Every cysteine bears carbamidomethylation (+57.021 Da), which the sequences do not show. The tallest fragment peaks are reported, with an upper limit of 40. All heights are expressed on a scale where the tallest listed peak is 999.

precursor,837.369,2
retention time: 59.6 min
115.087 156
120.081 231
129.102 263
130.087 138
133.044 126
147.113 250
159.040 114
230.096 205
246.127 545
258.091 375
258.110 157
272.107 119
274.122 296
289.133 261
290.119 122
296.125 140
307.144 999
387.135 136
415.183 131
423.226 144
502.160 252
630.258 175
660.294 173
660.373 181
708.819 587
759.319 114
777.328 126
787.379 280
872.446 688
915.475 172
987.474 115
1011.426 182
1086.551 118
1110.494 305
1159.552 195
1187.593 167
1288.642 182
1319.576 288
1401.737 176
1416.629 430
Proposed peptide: (carb)-DVPCEDKFSFVCK [high, 99%]
Modified residues: carbamylation on the N-terminus
Formula: C72H108N18O24S2
Calculated mass: 1672.7225 Da
Explained intensity: 62%
Bonds covered: 8 of 12
Protein match: Lithostathine-1-alpha (REG1A, P05451)
Protein's organism: Homo sapiens
Precursor neutral mass: 1672.723 Da
Identified fragments:
147.113,y1
307.144,y2
787.379,y6
915.475,y7
1159.552,y9
1319.576,y10
660.294,y10++
1416.629,y11
708.819,y11++
159.040,b1
258.110,b2
129.102,y1-H2O
130.087,y1-NH3
289.133,y2-H2O
290.119,y2-NH3
230.096,int(PC-CO)
258.091,int(PC)
387.135,int(PCE)
502.160,int(PCED)
630.258,int(PCEDK)
777.328,int(PCEDKF)
120.081,Imm-F
133.044,Imm-C(cam)

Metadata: The sample analysed here came from Homo sapiens. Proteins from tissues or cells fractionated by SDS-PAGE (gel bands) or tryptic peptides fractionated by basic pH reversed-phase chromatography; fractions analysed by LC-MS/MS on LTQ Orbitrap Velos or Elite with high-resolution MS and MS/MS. Conditions of this sample: clinical group: histologically normal; time: adult; material: pancreas; extract: basic reversed-phase peptide fractionation; method: basic reversed-phase fractionation, LTQ Orbitrap Elite; fraction: 05. The protease here was trypsin. Fragmentation = HCD.